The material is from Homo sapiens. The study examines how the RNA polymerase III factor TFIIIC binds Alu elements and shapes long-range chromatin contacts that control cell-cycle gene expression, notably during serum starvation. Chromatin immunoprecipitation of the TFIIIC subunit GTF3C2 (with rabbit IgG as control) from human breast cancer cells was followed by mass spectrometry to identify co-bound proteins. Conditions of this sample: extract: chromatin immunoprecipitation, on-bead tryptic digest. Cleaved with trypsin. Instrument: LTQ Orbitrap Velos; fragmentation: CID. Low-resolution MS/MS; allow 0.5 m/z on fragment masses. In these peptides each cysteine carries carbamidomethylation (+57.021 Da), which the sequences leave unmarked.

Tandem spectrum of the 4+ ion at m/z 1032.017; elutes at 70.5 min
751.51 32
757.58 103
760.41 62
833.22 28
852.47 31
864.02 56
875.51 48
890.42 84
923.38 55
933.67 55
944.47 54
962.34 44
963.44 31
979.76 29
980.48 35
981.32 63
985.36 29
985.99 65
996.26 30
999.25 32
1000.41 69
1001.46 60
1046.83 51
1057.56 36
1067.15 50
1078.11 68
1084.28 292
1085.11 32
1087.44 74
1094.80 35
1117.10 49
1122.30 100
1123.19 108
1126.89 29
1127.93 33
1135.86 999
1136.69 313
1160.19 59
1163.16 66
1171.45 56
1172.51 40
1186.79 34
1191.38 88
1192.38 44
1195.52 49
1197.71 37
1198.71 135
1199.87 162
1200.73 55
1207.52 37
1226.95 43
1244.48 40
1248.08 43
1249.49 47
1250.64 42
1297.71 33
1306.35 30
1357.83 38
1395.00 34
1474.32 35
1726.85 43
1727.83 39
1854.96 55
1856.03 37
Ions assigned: 890.42 = y16^2, 1135.86 = y21^2, 1199.87 = y22^2 +Q, 1084.28 = y30^3, 1198.71 = y33^3 +DLD, 760.41 = b7, 875.51 = b8 +D, 1171.45 = b11 +PAQ, 1357.83 = b12 +W, 757.58 = b14^2 +GV, 1726.85 = b16 +NV, 1854.96 = b17 +Q, 1191.38 = y22-H2O^2, 1172.51 = b11 isotope, 1727.83 = b16 isotope, 1856.03 = b17 isotope
Proposed peptides: {"ALEAFDLDPAQWGVNVQPYSGSPAN[+0.9840]LAVYTALLQPHDR": "30%", "ALEAFDLDPAQWGVNVQPYSGSPANLAVYTALLQ[+0.9840]PHDR": "10%"}
Too few site-determining ions to place the modification firmly.